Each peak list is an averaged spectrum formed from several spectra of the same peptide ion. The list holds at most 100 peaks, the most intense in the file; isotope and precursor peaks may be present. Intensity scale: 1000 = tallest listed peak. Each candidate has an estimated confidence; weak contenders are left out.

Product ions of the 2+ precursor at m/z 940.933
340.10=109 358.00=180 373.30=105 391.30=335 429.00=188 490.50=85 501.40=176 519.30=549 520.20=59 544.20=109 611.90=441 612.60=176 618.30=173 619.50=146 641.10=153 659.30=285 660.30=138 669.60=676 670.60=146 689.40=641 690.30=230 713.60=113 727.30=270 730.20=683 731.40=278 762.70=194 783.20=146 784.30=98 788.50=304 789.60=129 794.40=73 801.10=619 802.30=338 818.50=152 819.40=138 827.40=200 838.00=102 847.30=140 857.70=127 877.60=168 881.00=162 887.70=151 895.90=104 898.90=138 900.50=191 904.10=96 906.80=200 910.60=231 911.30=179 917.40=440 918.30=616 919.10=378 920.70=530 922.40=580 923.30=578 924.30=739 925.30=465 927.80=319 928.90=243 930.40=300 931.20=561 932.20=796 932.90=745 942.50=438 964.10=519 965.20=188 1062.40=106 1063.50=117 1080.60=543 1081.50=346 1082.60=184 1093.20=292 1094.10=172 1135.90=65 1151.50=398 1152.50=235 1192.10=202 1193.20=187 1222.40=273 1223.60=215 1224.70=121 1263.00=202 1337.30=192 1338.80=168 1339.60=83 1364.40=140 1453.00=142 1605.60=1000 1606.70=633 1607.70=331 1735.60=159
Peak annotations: [(1605.60, "b15"), (932.20, "prec-H2O++"), (730.20, "b7"), (669.60, "y12++"), (689.40, "y6"), (1606.70, "b15 M+1"), (801.10, "b8"), (519.30, "y4"), (1080.60, "y9"), (964.10, "b9"), (611.90, "y11++"), (917.40, "y8"), (1151.50, "y10"), (1081.50, "y9 M+1"), (391.30, "y3"), (788.50, "y7"), (1093.20, "b10"), (659.30, "b6"), (1222.40, "y11"), (1152.50, "y10 M+1"), (690.30, "y6 M+1"), (1223.60, "y11 M+1"), (965.20, "b9 M+1"), (429.00, "b4"), (358.00, "b3"), (618.30, "y5"), (1094.10, "b10 M+1"), (641.10, "b6-H2O"), (783.20, "b8-H2O"), (660.30, "b6 M+1"), (789.60, "y7 M+1"), (1063.50, "y9-NH3"), (340.10, "b3-H2O"), (544.20, "b5"), (1062.40, "y9-H2O"), (794.40, "b15-H2O++"), (520.20, "y4 M+1")]
Likeliest peptide: C[+39.9949]TLADDAAYEVAVKDEK
Posterior probability: 99%
Calculated monoisotopic mass: 1879.8510 Da
Share of listed intensity explained: 48%
Bonds covered: 13 of 16

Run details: The sample material stems from Rattus norvegicus. Note that fragmentation was by CID. Fragment masses are of low resolution, good to about 0.5 m/z.